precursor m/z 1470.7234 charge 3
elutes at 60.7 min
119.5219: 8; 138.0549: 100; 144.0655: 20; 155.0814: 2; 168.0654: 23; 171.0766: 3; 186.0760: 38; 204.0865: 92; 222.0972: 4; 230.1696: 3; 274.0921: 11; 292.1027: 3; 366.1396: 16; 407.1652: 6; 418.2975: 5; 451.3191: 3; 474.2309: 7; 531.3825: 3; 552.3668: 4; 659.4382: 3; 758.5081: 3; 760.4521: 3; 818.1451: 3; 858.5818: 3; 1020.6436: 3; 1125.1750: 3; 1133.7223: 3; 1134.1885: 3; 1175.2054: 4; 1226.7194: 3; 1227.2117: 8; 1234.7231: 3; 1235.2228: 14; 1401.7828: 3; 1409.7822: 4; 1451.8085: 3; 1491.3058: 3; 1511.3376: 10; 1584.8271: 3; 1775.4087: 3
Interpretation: [TMTpro]-LLQVVYLHSNN[Glycan:HexNAc6Hex4NeuAc1]ITK[TMTpro] picked at isotope +2
ID confidence: 0.90
Elemental formula: C174[13C]14H309N29[15N]4O85
Monoisotopic mass: 4407.1222 Da
Cleavages seen: 8 of 13
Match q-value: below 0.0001
Organism: Homo sapiens
Neutral mass: 4409.148 Da (M+2 peak)
Order not shown by the fragments: V5-Y6, H8-I12
Fragment annotation:
  138.0549 oxonium HexNAc fragment
  144.0655 oxonium HexNAc fragment
  168.0654 oxonium HexNAc-2H2O
  186.0760 oxonium HexNAc-H2O
  204.0865 oxonium HexNAc
  274.0921 oxonium NeuAc-H2O
  292.1027 oxonium NeuAc
  366.1396 oxonium HexHexNAc
  418.2975 b1
  451.3191 y1
  531.3825 b2
  552.3668 y2
  659.4382 b3
  758.5081 b4
  1020.6436 b6
  1133.7223 b7
  1227.2117 Y1++
  1409.7822 Y3++

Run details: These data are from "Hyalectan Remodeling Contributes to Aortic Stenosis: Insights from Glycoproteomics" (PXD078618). The sample under study is from Homo sapiens. Recorded for this sample: material: aortic valve leaflet; extract: guanidine HCl extract, glycopeptide enriched (HILIC-Z); multiplexed groups: control valve, noncalcified and calcified regions of diseased valve, pooled reference. Protein cleavage by trypsin. Data were collected with HCD fragmentation on Orbitrap Ascend.